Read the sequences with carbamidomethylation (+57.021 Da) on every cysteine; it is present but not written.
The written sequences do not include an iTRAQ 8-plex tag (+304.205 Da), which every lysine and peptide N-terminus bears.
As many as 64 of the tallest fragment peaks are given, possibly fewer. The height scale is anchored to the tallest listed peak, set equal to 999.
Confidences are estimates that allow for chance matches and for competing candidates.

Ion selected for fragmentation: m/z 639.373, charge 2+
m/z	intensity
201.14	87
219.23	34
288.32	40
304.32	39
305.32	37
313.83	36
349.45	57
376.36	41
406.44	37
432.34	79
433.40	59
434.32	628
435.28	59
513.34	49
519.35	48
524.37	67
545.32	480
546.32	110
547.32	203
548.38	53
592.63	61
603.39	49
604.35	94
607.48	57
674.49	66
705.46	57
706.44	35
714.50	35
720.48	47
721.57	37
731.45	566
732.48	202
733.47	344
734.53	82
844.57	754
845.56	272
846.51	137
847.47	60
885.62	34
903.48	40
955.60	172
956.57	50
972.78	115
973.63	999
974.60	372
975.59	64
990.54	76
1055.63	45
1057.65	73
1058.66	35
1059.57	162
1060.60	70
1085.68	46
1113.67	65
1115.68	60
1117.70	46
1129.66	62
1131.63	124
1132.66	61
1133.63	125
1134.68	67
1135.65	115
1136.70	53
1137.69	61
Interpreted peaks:
288.32 y2+
432.34 y4+
545.32 y5+
674.49 y6+
731.45 y7+
844.57 y8+
434.32 b1+
547.32 b2+
604.35 b3+
733.47 b4+
903.48 b6+
990.54 b7+
714.50 y7-NH3+
885.62 b6-H2O+
1085.68 b8-H2O+
406.44 a1+
519.35 a2+
705.46 a4+
435.28 b1+ isotope
546.32 y5+ isotope
548.38 b2+ isotope
732.48 y7+ isotope
734.53 b4+ isotope
845.56 y8+ isotope
Ranking:
1. ELGELGSLR | high
Theoretical neutral mass: 1276.7294 Da
Bonds covered: 7 of 8
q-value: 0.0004
From protein: Nuclear mitotic apparatus protein 1 (Numa1, F1LW91)
Protein positions: 1399-1407
Order taken from the database: L8-R9

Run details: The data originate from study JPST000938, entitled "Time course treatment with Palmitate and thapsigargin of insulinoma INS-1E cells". Source organism: Rattus rattus. The sample: material: INS-1E insulinoma cells; strain: INS-1E. Digestion was done with trypsin. Spectra were recorded on LTQ Orbitrap Velos using CID fragmentation. Fragment masses are of low resolution, good to about 0.5 m/z.